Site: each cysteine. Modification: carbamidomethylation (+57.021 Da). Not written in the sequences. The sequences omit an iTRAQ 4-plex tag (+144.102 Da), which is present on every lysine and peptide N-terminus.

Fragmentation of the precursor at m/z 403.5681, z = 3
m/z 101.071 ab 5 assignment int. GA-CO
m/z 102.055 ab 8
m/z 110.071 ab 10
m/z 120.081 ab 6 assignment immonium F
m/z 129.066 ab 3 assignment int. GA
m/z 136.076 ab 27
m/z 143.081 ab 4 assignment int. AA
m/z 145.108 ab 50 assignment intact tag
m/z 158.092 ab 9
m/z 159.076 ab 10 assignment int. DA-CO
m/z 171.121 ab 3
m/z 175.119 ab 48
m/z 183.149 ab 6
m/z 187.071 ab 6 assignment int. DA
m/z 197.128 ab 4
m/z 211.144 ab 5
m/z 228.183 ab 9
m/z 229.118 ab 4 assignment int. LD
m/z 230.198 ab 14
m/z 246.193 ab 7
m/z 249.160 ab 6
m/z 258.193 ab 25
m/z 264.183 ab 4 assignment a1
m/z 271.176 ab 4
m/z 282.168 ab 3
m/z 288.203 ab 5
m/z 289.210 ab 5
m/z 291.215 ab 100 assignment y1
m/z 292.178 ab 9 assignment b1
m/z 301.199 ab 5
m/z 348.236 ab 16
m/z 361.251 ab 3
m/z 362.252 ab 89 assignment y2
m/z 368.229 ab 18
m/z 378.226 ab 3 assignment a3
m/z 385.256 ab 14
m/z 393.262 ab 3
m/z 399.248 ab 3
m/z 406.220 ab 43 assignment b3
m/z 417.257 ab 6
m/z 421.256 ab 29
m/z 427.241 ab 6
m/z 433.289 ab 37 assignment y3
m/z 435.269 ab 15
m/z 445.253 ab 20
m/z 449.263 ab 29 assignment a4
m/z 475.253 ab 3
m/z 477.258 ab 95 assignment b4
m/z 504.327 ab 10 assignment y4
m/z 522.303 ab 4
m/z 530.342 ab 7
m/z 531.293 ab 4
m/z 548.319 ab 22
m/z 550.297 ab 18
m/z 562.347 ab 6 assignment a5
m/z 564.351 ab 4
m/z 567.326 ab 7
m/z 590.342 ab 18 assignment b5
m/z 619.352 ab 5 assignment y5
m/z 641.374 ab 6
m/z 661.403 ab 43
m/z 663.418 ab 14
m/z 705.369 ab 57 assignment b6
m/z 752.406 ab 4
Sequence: FGGALDAAAK
Est. probability: 0.99
Close rivals: none close
Calculated mass: 1207.6805 Da | Precursor error: +1.7 ppm | Intensity explained: 56% | Cleavages seen: 8 of 9 | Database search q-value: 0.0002 | Protein match: ATP-citrate synthase (Acly, Q91V92) | Residues the ladder does not order: none

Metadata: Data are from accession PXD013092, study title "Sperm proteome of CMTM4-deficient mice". The sample was sourced from Mus musculus. Proteins were cut into peptides with trypsin. Recorded on Q Exactive.